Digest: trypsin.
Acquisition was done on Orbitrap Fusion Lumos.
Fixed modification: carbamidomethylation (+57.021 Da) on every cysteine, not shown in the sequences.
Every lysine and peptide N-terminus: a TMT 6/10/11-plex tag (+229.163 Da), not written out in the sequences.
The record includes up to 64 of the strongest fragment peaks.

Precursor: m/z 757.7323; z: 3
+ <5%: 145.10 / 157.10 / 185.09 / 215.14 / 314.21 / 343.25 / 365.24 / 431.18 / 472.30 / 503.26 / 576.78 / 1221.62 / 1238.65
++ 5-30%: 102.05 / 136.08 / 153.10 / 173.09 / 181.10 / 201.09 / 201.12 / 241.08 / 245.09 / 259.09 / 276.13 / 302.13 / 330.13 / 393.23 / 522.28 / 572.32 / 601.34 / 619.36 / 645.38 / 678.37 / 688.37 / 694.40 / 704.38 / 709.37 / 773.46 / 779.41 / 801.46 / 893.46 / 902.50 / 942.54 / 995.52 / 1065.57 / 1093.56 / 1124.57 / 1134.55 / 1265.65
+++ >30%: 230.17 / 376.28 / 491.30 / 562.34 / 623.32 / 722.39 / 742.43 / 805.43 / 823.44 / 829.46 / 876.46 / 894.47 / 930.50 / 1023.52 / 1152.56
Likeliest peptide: YETVTAQ[Deamidated]ELLSPM[Oxidation]ADK
Confidence: 0.95
Other candidates: nothing close
Molecular formula: C94[13C]8H165N19[15N]2O34S
Precursor mass error: -0.3 ppm
Matched intensity: 84%
Observed mass: 2270.175 Da
Marked peaks: imm(E) = 102.05, imm(Y) = 136.08, internal-TA-CO = 145.10, internal-SP-CO = 157.10, internal-TA = 173.09, internal-SP = 185.09, internal-AQ[Deamidated] = 201.09, internal-TV = 201.12, intact tag = 230.17, internal-Q[Deamidated]E-H2O = 241.08, internal-PM[Oxidation] = 245.09, internal-Q[Deamidated]E = 259.09, internal-TAQ[Deamidated] = 302.13, internal-LLS = 314.21, internal-AQ[Deamidated]E = 330.13, a1 = 365.24, y1 = 376.28, b1 = 393.23, internal-TAQ[Deamidated]E = 431.18, y2 = 491.30, b2 = 522.28, y3 = 562.34, b3 = 623.32, y4-CH4SO = 645.38, a4 = 694.40, b4-H2O = 704.38, y4 = 709.37, b4 = 722.39, y5-CH4SO = 742.43, b5-H2O = 805.43, b5 = 823.44, y6-CH4SO = 829.46, b6-H2O = 876.46, y6 = 893.46, b6 = 894.47, y7-CH4SO = 942.54, a7 = 995.52, b7 = 1023.52, a8 = 1124.57, b8-H2O = 1134.55, b8 = 1152.56, b9 = 1265.65